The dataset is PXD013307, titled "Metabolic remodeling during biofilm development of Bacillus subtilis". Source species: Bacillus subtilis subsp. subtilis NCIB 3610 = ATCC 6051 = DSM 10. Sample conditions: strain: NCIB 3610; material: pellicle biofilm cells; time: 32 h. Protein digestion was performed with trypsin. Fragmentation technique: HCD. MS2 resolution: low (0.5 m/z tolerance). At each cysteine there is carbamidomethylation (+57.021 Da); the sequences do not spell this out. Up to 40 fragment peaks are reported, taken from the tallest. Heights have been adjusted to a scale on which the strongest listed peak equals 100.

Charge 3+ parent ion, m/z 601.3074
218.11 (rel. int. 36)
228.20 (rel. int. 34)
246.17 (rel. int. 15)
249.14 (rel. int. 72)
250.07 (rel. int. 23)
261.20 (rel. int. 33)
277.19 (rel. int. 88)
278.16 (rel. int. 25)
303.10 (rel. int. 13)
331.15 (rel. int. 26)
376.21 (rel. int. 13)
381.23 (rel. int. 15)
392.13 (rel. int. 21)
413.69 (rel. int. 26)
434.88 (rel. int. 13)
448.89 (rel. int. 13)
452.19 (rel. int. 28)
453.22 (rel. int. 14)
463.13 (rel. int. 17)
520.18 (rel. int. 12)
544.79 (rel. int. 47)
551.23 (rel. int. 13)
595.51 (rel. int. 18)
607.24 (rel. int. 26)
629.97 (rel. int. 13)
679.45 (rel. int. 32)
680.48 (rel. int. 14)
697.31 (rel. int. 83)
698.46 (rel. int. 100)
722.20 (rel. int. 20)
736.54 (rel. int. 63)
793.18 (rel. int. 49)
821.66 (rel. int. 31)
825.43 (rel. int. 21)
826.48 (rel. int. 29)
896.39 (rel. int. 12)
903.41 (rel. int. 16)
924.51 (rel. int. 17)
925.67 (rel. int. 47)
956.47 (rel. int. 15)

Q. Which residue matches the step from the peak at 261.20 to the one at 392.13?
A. The two peaks differ by 130.93; this matches methionine (M), residue mass 131.04.

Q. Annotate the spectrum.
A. 261.20 y3 +GGK; 392.13 y4 +M; 463.13 y5 +A; 520.18 y6 +G; 607.24 y7 +S; 722.20 y8 +D; 629.97 y13²⁺; 679.45 y14²⁺ +V; 736.54 y15²⁺ +N; 821.66 y17²⁺ +GI; 218.11 b2 +CG; 331.15 b3 +I; 896.39 b8; 448.89 b8²⁺; 303.10 a3; 793.18 y16²⁺ or y9; 595.51 p-H2O³⁺

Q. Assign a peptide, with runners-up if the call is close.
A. CGINVRPVIADSGAMGGK
How sure: secure
Could also be: none